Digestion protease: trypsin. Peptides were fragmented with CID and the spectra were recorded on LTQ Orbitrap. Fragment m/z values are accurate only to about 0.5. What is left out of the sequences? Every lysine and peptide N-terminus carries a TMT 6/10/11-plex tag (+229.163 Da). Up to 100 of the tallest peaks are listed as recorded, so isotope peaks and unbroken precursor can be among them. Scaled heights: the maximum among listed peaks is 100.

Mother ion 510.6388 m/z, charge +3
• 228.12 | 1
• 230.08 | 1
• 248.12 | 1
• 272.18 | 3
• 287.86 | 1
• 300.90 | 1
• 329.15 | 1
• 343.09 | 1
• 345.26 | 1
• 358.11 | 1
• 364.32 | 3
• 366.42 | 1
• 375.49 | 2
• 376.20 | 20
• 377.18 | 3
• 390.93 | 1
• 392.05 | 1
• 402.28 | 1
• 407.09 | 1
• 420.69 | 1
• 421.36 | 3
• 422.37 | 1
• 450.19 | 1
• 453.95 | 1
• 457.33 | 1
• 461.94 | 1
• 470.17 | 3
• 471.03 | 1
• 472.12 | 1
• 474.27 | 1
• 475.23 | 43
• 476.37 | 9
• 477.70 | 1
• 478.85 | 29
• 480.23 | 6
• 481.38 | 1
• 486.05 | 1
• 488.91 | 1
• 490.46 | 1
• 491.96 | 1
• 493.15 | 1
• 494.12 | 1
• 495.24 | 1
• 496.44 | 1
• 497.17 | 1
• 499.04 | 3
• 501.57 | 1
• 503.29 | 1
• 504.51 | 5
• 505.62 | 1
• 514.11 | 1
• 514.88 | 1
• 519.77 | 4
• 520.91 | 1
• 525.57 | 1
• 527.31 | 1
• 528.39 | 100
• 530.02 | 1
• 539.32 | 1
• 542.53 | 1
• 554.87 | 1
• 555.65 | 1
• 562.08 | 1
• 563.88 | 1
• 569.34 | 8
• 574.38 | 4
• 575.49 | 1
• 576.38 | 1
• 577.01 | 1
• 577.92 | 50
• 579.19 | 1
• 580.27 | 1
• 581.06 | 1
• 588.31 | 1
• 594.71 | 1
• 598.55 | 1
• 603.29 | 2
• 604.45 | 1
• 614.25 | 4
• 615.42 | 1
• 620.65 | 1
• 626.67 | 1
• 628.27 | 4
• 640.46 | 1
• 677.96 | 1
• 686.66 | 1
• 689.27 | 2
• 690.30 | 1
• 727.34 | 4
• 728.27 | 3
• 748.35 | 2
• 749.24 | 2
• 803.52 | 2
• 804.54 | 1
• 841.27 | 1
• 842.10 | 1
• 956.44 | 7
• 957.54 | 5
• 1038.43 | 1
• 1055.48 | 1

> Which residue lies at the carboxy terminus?
That is lysine (K).

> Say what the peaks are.
376.20 (y1), 475.23 (y2), 574.38 (y3), 803.52 (y5), 614.25 (b3), 727.34 (b4), 364.32 (b4^2+), 421.36 (b5^2+), 956.44 (b6), 478.85 (b6^2+), 528.39 (b7^2+), 577.92 (b8^2+), 377.18 (y1 M+1), 476.37 (y2 M+1), 575.49 (y3 M+1), 615.42 (b3 M+1), 804.54 (y5 M+1), 957.54 (b6 M+1)

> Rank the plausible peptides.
{"QQQLNDVVK": "99%"}

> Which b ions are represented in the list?
b3, b4, b5, b6, b7 and b8.

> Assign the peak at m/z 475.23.
The signal at m/z 475.23 corresponds to y2, namely the last 2 residues (VK), charge 1+.

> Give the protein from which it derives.
Coilin (COIL, P38432), residues 436 to 444.

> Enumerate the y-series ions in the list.
y1, y2, y3 and y5.